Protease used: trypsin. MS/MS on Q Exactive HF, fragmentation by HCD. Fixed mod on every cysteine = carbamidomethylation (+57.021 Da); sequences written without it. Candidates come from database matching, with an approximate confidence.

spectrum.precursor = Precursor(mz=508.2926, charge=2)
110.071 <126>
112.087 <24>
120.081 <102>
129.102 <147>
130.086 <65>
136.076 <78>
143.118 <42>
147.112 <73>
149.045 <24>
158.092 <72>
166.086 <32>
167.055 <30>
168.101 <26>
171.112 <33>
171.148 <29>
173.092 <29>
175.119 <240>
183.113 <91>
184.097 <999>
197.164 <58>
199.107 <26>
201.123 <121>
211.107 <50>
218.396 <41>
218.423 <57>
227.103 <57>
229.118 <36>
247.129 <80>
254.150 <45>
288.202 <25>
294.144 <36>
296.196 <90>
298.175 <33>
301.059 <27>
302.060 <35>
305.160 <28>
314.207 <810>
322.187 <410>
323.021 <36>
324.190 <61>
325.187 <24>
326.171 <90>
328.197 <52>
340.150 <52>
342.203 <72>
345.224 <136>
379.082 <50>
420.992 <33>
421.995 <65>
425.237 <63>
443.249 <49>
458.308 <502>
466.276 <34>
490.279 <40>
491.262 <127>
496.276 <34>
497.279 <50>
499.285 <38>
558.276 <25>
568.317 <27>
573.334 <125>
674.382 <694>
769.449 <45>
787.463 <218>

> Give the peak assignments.
175.119 y1 | 288.202 y2 | 345.224 y3 | 458.308 y4 | 573.334 y5 | 674.382 y6 | 787.463 y7 | 342.203 b2 | 443.249 b3 | 558.276 b4 | 158.092 y1-NH3 | 328.197 y3-NH3 | 769.449 y7-H2O | 324.190 b2-H2O | 425.237 b3-H2O | 201.123 a1 | 314.207 a2 | 499.285 parent-H2O(2+) | 143.118 IG-CO internal | 171.112 IG internal | 229.118 DI internal | 112.087 imm R-NH3

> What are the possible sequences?
K[Succinyl]LTDIGIR (prob. 99%)

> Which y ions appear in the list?
y1, y2, y3, y4, y5, y6 and y7.

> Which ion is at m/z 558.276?
The ion b4 gives the peak at m/z 558.276; it corresponds to the first 4 residues (KLTD), charge 1+.

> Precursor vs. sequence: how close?
Expected m/z 508.2928; deviation -0.3 ppm.

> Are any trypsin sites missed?
No missed sites.